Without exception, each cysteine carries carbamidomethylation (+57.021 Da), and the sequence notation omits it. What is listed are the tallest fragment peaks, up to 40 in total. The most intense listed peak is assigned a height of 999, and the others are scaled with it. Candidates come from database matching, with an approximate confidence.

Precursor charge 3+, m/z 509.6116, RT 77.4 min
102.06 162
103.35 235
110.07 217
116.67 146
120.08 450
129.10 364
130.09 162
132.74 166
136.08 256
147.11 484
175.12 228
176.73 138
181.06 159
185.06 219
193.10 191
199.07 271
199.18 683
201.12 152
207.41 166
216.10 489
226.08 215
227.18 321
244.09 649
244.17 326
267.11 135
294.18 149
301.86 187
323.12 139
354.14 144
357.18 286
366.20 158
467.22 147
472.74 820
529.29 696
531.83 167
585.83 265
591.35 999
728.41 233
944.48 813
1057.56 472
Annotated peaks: 147.11 y1 +K | 294.18 y2 +F | 591.35 y5 +PTV | 728.41 y6 +H | 944.48 y8 +SE | 472.74 y8++ | 1057.56 y9 +L | 529.29 y9++ | 585.83 y10++ +I | 244.09 b2 +NE | 357.18 b3 +L | 129.10 y1-H2O | 130.09 y1-NH3 | 226.08 b2-H2O | 216.10 a2 | 199.18 LI-CO internal | 201.12 LS internal | 227.18 LI internal | 267.11 EH internal | 354.14 SEH internal | 467.22 LSEH internal | 102.06 immonium E | 110.07 immonium H | 120.08 immonium F
Candidate: NELILSEHPTVFK - confident
Modified residues: none; Formula: C70H111N17O21; Cleavages seen: 8 of 12; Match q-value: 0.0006; Protein: Vitellogenin (AWC38_SpisGene2954, A0A2B4SSW5); Residues: 848-860; Protein's organism: Stylophora pistillata; Precursor neutral mass: 1525.813 Da; Specificity: one end was not made by the enzyme; Residues the ladder does not order: N1-E2, S6-E7, P9-V11

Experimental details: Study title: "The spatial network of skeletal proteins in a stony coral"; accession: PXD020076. The sample was taken from Stylophora pistillata. Sample details: material: skeleton (cleaned skeletal powder); treatment: BS3 cross-linking; extract: EDTA-soluble skeletal organic matrix. The proteins underwent trypsin digestion. The measurements were made on Q Exactive HF.